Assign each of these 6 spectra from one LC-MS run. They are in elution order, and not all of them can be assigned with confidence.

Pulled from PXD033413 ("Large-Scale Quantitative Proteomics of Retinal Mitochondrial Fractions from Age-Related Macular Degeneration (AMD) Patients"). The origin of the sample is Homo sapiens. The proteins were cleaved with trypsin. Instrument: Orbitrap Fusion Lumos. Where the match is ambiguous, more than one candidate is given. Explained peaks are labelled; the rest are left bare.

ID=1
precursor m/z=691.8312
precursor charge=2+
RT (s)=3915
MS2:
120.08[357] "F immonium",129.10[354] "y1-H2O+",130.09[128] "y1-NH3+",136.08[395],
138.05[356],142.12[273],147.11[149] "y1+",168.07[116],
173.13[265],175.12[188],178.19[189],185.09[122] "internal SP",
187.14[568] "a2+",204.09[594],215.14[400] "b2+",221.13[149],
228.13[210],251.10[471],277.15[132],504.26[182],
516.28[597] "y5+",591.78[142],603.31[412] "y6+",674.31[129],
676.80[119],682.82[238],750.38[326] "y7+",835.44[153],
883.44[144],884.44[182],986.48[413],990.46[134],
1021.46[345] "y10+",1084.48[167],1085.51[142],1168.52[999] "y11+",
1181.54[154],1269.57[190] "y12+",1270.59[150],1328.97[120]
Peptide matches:
1. LTFD[-18.0106]SSFSPNTGK, toss-up
2. LTFDS[-18.0106]SFSPNTGK, long shot
3. LTFDSS[-18.0106]FSPNTGK, long shot
Too few site-determining ions to place the modification firmly.
Protein match: Non-selective voltage-gated ion channel VDAC1 (VDAC1, P21796)
Neutral mass: 1381.648 Da

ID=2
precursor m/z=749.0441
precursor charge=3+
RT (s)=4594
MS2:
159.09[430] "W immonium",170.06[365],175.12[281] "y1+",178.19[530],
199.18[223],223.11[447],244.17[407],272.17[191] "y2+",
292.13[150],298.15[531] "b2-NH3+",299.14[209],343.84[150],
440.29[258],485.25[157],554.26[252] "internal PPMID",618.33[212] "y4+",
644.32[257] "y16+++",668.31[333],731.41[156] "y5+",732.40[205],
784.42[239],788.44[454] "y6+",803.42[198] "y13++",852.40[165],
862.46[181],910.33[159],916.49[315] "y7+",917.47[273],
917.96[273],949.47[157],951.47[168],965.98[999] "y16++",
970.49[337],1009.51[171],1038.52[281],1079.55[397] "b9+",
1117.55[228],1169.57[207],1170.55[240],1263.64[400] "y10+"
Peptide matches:
1. WKPPMIDNPSYQGIW[+31.9898]KPR, very likely
Protein match: Calnexin (CANX, P27824)
Neutral mass: 2244.110 Da

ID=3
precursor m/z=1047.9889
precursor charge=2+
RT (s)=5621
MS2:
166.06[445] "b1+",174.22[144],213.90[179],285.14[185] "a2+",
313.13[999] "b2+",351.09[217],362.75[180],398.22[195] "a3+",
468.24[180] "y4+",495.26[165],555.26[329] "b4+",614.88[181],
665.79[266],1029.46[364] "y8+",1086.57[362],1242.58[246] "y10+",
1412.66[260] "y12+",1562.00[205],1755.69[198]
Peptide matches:
1. [+27.9949]-HFIEQGINVC[+57.0215]LC[+57.0215]QSYAK, toss-up
Neutral mass: 2093.963 Da

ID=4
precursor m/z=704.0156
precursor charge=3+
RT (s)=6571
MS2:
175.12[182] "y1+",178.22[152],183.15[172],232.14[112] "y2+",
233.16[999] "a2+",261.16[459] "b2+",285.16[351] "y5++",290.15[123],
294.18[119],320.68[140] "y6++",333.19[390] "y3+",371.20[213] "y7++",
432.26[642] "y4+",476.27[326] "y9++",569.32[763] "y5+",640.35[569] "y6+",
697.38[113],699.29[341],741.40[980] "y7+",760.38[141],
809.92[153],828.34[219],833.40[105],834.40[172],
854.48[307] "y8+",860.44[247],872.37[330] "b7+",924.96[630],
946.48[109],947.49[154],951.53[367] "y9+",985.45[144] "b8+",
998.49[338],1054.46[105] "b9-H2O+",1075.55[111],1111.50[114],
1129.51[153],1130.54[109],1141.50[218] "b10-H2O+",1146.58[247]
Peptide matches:
1. LFETVEELSSPLTAHVTGR with an aluminium ion in place of three protons (+23.958 Da); the site is not settled, very likely
Protein match: Retinoid isomerohydrolase (RPE65, Q16518)
Neutral mass: 2109.025 Da

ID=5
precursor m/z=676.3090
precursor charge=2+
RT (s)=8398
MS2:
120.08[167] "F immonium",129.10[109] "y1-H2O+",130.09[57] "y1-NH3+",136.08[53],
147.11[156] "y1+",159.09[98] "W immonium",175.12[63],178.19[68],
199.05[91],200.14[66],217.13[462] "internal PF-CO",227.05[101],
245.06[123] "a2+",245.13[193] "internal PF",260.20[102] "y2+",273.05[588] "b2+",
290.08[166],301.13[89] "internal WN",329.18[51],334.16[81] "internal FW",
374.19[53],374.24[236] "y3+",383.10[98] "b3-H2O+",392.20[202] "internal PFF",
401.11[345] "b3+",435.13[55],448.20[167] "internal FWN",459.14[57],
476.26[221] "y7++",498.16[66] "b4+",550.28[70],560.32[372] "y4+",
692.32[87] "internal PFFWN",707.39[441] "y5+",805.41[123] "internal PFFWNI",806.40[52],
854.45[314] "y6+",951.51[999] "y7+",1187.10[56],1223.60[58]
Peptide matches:
1. C[+39.9949]EQPFFWNIK, likely
Neutral mass: 1350.603 Da

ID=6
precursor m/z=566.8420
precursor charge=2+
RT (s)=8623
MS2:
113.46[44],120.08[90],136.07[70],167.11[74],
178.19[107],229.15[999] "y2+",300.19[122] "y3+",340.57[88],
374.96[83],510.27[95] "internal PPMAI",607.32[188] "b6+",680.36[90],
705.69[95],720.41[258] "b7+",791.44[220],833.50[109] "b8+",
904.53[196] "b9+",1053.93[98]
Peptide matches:
1. IPPPMAIIAPL, very likely
Protein match: Visual pigment-like receptor peropsin (RRH, O14718)
Neutral mass: 1131.669 Da